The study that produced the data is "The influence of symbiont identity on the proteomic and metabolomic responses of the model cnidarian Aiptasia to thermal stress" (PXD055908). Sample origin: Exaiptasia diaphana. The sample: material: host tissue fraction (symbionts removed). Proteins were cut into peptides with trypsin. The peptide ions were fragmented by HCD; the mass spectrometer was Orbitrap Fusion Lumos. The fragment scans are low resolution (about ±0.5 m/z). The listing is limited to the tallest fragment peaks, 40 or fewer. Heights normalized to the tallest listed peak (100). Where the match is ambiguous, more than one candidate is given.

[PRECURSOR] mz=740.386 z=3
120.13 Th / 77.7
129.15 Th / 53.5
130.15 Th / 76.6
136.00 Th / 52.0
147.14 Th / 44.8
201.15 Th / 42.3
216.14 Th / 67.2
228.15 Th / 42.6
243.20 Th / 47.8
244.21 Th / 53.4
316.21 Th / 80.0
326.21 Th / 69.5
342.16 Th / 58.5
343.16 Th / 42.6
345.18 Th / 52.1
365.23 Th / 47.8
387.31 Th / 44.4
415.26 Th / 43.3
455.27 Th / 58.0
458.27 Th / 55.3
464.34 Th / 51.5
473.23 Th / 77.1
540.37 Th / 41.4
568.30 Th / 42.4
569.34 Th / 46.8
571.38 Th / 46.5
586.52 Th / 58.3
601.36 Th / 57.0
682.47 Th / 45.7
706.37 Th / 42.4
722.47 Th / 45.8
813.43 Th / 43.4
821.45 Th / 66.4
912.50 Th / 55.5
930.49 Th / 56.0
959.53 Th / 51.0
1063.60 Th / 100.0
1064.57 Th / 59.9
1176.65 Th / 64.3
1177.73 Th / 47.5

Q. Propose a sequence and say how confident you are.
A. ETELISQEIINQDLEVFAK (confident)

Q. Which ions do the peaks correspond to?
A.
- immonium F, 120.13
- y1-H2O+, 129.15
- y1+, 147.14
- b3-H2O+, 342.16
- y3+, 365.23
- b4-H2O+, 455.27
- y4+, 464.34
- b4+, 473.23
- b5-H2O+, 568.30
- y6+, 706.37
- y7+, 821.45
- b8-H2O+, 912.50
- b8+ or y16++, 930.49
- y9+, 1063.60
- y9+ iso1, 1064.57
- y10+, 1176.65
- y10+ iso1, 1177.73

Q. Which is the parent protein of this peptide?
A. Alanine--tRNA ligase (A0A913XWS2), residues 648 to 666.